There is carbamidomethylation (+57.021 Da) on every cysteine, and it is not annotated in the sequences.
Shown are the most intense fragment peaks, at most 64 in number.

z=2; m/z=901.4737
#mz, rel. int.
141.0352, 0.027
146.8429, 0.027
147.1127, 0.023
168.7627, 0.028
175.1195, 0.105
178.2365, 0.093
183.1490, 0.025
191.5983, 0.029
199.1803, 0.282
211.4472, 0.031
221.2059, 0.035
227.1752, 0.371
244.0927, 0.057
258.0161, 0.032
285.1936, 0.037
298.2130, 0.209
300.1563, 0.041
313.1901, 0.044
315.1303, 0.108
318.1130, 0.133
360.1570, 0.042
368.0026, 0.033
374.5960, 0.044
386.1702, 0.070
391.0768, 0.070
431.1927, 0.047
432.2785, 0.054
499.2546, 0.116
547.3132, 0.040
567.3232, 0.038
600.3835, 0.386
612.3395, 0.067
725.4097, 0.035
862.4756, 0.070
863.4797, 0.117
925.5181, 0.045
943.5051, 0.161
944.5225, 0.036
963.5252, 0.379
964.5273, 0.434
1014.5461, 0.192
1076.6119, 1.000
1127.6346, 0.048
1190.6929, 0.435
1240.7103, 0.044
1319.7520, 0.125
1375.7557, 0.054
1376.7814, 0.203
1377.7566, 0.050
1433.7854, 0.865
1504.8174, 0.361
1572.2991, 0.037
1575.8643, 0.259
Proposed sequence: MADLMLIAPLDAN(+0.98)TLAK
Estimated confidence: likely
Precursor neutral mass: 1800.933 Da
Marked peaks: 147.1127 is y1 | 318.1130 is b3 | 431.1927 is b4 | 432.2785 is y4 | 499.2546 is y10-NH3^2 | 547.3132 is y5 | 612.3395 is y12-NH3^2 | 943.5051 is y9 | 1014.5461 is y10 | 1127.6346 is y11 | 1240.7103 is y12

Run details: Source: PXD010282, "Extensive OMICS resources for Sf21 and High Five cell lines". Organisms in this study: Spodoptera frugiperda and Trichoplusia ni. Conditions of this sample: strain: High Five; material: cells; extract: tryptic peptides, high pH reversed-phase prefractionated; method: MaxQuant Andromeda peak list, HCD FTMS. The peptides result from digestion with trypsin. These are deconvoluted peaks, so an ion of higher charge, the precursor included, can appear at its 1+ m/z.